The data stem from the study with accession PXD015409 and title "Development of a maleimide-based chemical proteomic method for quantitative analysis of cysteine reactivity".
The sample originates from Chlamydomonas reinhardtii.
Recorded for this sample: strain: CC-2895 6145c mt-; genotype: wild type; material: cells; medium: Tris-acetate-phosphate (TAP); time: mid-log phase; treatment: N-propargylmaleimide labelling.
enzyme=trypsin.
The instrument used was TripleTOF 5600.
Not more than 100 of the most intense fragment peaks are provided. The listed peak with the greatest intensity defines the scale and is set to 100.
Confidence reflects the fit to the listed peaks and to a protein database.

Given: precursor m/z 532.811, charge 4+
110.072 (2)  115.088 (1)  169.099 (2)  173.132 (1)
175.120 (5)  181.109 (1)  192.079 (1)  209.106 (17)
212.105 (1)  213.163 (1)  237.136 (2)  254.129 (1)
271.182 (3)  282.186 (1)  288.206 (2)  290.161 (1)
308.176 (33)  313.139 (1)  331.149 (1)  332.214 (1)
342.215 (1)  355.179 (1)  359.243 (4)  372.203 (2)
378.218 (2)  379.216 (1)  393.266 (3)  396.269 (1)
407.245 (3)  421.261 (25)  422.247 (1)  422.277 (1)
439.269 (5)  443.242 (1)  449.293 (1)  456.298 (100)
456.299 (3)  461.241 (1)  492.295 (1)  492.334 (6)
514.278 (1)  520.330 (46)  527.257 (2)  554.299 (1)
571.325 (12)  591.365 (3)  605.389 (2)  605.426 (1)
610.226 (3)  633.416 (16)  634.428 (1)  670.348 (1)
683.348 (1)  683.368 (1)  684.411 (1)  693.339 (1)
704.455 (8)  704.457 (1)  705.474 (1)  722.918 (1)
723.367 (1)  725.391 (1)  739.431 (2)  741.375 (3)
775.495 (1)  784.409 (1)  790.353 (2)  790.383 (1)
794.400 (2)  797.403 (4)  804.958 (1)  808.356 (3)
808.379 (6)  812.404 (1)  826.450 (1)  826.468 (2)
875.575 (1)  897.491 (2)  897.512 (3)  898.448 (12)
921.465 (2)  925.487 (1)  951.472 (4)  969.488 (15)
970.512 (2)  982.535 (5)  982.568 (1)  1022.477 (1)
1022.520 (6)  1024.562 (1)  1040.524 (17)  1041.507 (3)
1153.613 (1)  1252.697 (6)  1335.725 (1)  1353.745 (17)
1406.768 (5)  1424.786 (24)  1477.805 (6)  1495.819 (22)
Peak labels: immonium H (110.072), int(PA) (169.099), y1 (175.120), a2 (181.109), b2 (209.106), int(PN) (212.105), int(VI) (213.163), int(HV) (237.136), y2-NH3 (271.182), int(PAL) (282.186), y2 (288.206), b3-H2O (290.161), b3 (308.176), y3-NH3 (342.215), y3 (359.243), int(TNR) (372.203), a4 (393.266), b4 (421.261), y4-NH3 (439.269), y8^2+ (443.242), int(HVIV) (449.293), y4 (456.298), a5 (492.334), b5 (520.330), y5-NH3 (554.299), y5 (571.325), b6 (633.416), y6 (684.411), b7 (704.455), b14^2+ (722.918), b8 (775.495), y15^2+ (804.958), y9 (982.535), y11 (1252.697), y12-H2O (1335.725), y12 (1353.745), y13-H2O (1406.768), y13 (1424.786), y14-H2O (1477.805), y14 (1495.819)
Potential peptides: {"AHVIVIAATNRPNSIDPALR": 0.99}
PTMs: none | Elemental formula: C93H158N30O27 | Bond coverage: 16 of 19 | Protein: Uncharacterized protein (CHLRE_06g269950v5, A8HW56) | Position in protein: 346-365 | Taxon: Chlamydomonas reinhardtii | Observed mass: 2127.215 Da | Order not fixed by the main ion series: A1-H2, N10-R11, N13-S14